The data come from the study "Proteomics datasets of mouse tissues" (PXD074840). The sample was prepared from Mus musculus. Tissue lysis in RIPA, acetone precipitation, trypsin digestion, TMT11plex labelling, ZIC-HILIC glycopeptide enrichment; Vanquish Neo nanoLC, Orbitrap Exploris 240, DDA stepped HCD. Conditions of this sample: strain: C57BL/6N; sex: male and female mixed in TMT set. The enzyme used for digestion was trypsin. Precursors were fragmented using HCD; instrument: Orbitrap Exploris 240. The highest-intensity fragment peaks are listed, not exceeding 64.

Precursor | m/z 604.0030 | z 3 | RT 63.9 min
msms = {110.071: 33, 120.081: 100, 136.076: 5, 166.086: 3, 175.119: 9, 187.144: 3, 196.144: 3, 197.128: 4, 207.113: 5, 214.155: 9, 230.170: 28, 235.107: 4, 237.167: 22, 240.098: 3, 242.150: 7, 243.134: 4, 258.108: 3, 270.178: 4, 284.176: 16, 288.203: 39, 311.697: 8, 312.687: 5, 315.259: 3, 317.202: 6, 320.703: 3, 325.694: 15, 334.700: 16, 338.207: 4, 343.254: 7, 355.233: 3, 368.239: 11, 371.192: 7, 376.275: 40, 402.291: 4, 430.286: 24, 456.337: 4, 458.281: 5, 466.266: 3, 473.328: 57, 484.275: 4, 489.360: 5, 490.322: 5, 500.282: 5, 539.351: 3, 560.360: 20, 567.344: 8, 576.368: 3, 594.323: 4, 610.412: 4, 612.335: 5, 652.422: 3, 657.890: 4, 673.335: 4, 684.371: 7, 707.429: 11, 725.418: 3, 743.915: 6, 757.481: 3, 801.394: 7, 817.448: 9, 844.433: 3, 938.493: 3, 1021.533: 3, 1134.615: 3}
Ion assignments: 376.275 = y1, 473.328 = y2, 237.167 = y2(2+), 560.360 = y3, 707.429 = y4, 242.150 = b2, 355.233 = b3, 484.275 = b4, 612.335 = b5, 725.418 = b6, 338.207 = b3-NH3, 466.266 = b4-H2O, 594.323 = b5-H2O, 938.493 = b9-H2O, 214.155 = a2, 207.113 = int FS-CO, 235.107 = int FS, 240.098 = int EQ-H2O, 243.134 = int IE, 258.108 = int EQ, 371.192 = int IEQ, 120.081 = F immonium, 230.170 = tag ion
Match: QIIEQLSSGFFSPK(tmt) - 99%
Modifications: a TMT 6/10/11-plex tag on K14 | Molecular formula: C81[13C]4H133N18[15N]O24 | Calculated monoisotopic mass: 1808.9875 Da | Error: -0.2 ppm | Backbone bonds with an ion: 9 of 13 | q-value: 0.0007 | Measured neutral mass: 1808.987 Da